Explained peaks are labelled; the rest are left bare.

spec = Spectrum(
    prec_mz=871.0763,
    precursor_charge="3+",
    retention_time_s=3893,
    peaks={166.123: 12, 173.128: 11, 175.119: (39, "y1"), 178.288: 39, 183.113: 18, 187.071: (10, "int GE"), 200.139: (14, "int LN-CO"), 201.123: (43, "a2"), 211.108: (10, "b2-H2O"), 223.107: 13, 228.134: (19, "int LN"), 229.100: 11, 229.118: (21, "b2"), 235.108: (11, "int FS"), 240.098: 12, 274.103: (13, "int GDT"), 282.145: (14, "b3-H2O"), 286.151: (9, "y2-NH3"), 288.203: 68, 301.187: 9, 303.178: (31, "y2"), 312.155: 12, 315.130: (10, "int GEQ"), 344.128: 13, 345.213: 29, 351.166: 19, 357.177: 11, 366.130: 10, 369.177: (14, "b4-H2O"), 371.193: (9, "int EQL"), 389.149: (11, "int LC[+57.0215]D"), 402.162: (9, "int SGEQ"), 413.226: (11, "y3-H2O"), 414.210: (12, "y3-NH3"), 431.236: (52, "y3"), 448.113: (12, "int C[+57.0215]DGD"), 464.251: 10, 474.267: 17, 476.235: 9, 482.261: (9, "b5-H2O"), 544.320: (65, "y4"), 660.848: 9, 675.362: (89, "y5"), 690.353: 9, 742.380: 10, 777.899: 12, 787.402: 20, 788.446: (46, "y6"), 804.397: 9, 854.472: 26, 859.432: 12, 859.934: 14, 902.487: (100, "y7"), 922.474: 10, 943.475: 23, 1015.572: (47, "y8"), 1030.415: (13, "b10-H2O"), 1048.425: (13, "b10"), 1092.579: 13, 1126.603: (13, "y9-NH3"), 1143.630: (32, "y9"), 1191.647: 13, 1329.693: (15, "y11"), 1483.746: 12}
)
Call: EVASLC[+57.0215]DGDTFSGEQLNLMLQQR
Estimated confidence: confident
Elemental formula: C108H175N31O40S2; Theoretical neutral mass: 2610.2054 Da; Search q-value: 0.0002; Precursor neutral mass: 2610.207 Da

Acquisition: The sample derives from Escherichia coli. Conditions of this sample: run type: fraction series; strain: K12; material: affinity pull-down eluate from cell lysate; genotype: SPA-tagged nusG; treatment: anti-FLAG pull-down, bait NusG; extract: sulfo-SDA crosslinked tryptic peptides, peptide size exclusion fraction; fraction: SEC fraction 08. Digested with trypsin. Spectra from Orbitrap Fusion Lumos.